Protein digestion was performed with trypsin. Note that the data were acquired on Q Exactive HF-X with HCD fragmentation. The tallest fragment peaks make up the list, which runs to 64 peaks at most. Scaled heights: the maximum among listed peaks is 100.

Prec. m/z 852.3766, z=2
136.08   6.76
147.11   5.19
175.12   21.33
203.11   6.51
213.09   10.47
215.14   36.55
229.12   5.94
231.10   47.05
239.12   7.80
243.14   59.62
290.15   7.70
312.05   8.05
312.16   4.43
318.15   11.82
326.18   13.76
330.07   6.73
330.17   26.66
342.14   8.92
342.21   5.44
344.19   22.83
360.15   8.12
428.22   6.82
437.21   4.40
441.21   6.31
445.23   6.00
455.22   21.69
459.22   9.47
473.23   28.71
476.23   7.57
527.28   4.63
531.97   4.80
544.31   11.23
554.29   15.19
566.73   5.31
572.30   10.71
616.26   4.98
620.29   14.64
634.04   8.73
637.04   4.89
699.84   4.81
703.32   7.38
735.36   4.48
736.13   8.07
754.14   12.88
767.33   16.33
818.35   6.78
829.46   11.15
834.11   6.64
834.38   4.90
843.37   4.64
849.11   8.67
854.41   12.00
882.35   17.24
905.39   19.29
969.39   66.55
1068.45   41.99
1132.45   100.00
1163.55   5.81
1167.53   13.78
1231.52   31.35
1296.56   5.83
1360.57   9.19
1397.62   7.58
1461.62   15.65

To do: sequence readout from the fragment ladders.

The precursor ion at m/z 852.3766 carries charge 2+, so its neutral mass is 1702.739 Da.

With water plus a proton (19.018) as the starting point, the y ladder from the C-terminus reads:
y1 175.12: +156.10 = R
y2 290.15: +115.03 = D
y3 476.23: +186.08 = W
y5 620.29: +144.06 = possibly G + S
y6 767.33: +147.04 = M(+15.99)
y7 882.35: +115.02 = D
y8 969.39: +87.04 = S
y9 1132.45: +163.06 = Y
y10 1231.52: +99.07 = V
y11 1360.57: +129.05 = E
y12 1461.62: +101.05 = T
Taking the last y ion from MH+ leaves 242.13 = possibly E + L/I, or K + N

Starting from a proton (1.007), the b series reads from the N-terminus:
b2 243.14: +242.13 = possibly E + L/I, or K + N
b3 344.19: +101.05 = T
b4 473.23: +129.04 = E
b5 572.30: +99.07 = V

Result: [242.13 Da]TEVYSDM(ox)[144.06 Da]WDR, incomplete where a mass is shown.

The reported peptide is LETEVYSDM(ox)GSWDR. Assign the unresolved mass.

- LE: calculated 242.127, observed 242.13
- GS: calculated 144.053, observed 144.06
The whole peptide comes to 1702.714 Da, against 1702.739 measured.

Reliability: near certain, 99%
Annotated peaks: y9 (1132.45), y8 (969.39), b2 (243.14), ET internal (231.10), y9-64 (1068.45), a2 (215.14), y10 (1231.52), b4 (473.23), TEV internal (330.17), b3 (344.19), b4-18 (455.22), y1 (175.12), y8-64 (905.39), y7 (882.35), y6 (767.33), y12 (1461.62), b5-18 (554.29), y5 (620.29), y10-64 (1167.53), b3-18 (326.18), a5 (544.31), b5 (572.30), ET-18 internal (213.09), ETEV internal (459.22), y11 (1360.57), ETE-18 internal (342.14), ETE internal (360.15), y2 (290.15), y12-64 (1397.62), y3 (476.23), y6-64 (703.32), y7-64 (818.35), Imm-Y (136.08), ET-28 internal (203.11), a4 (445.23), EV internal (229.12), y11-64 (1296.56), y9^2 (566.73), y10^2 (616.26), precursor-18^2 (843.37), TEV-18 internal (312.16)